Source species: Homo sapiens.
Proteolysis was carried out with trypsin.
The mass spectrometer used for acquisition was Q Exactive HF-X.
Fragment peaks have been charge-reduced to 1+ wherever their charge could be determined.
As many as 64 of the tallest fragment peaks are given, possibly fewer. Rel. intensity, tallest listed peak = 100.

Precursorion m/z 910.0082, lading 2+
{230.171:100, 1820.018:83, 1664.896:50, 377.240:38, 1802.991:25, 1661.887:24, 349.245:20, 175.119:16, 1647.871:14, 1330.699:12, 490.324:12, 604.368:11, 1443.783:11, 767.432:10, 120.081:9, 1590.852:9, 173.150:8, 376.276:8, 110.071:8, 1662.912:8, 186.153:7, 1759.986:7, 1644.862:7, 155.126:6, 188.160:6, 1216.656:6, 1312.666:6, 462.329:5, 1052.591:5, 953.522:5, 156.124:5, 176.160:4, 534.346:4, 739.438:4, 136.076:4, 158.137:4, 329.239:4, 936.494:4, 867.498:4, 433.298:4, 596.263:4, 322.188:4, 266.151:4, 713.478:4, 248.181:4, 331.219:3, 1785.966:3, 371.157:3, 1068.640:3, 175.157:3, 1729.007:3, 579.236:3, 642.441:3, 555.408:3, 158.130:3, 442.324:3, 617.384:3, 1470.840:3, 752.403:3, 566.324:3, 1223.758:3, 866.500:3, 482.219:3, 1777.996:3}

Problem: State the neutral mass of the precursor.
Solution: Taking the proton mass 1.00728 off the m/z and then multiplying by 2 gives 1818.002 Da.

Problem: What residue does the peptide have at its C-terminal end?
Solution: Arginine, symbol R.

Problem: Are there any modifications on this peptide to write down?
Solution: Yes. Modification list: a TMT 6/10/11-plex tag on the N-terminus, a TMT 6/10/11-plex tag on K6 and carbamidomethylation on C8.

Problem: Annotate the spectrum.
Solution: 120.081 = F immonium, 136.076 = Y immonium, 175.119 = y1, 230.171 = intact tag, 322.188 = y2, 349.245 = a1, 377.240 = b1, 462.329 = a2, 482.219 = y3, 490.324 = b2, 579.236 = y4-NH3, 596.263 = y4, 604.368 = b3, 739.438 = a4, 767.432 = b4, 866.500 = b5, 936.494 = y5-NH3, 953.522 = y5, 1052.591 = y6, 1223.758 = b6, 1312.666 = y8-NH3

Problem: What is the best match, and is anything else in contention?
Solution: [TMT6plex]-FINYVK[TMT6plex]NC[Carbamidomethyl]FR (prob. 99%)